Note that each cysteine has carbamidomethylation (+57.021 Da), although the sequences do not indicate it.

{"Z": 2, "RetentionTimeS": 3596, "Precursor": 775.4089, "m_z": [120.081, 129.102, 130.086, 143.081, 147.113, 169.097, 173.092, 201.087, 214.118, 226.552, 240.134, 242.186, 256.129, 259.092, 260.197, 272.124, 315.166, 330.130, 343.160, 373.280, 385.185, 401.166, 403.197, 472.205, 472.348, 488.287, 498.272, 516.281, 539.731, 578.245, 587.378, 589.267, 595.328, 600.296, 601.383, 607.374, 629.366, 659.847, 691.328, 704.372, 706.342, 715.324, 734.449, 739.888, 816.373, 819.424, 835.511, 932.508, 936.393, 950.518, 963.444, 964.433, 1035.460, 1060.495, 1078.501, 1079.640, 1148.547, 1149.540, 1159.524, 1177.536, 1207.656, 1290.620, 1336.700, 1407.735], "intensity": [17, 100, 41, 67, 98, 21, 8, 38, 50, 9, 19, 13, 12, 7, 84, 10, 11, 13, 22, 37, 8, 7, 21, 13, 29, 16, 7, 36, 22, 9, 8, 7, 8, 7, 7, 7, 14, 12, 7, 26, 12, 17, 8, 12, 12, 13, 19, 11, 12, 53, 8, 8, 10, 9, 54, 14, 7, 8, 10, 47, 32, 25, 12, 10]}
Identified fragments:
147.113 → y(1)
260.197 → y(2)
373.280 → y(3)
472.348 → y(4)
587.378 → y(5)
734.449 → y(6)
950.518 → y(8)
1207.656 → y(10)
1336.700 → y(11)
1407.735 → y(12)
704.372 → y(12)²⁺
739.888 → y(13)²⁺
143.081 → b(2)
214.118 → b(3)
343.160 → b(4)
472.205 → b(5)
600.296 → b(6)
715.324 → b(7)
816.373 → b(8)
963.444 → b(9)
1177.536 → b(11)
589.267 → b(11)²⁺
1290.620 → b(12)
129.102 → y(1)-H2O
130.086 → y(1)-NH3
242.186 → y(2)-H2O
932.508 → y(8)-H2O
595.328 → y(10)-H2O²⁺
659.847 → y(11)-H2O²⁺
1159.524 → b(11)-H2O
315.166 → a(4)
1149.540 → a(11)
173.092 → AE-CO internal
201.087 → AE internal
259.092 → EE internal
272.124 → AAE internal
330.130 → AEE internal
401.166 → AAEE internal
120.081 → imm F
Best match: AAAEEKDTFDVLLK
Confidence in the match: 0.99
Modified residues: none; Matched intensity: 73%; Backbone bonds with an ion: 13 of 13; Neutral mass: 1548.803 Da; Order taken from the database: none

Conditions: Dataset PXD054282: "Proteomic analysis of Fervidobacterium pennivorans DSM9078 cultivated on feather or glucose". The sample was taken from Fervidobacterium pennivorans DSM 9078. Enzyme used for proteolysis: trypsin. Mass spectrometer used: Orbitrap Exploris 480.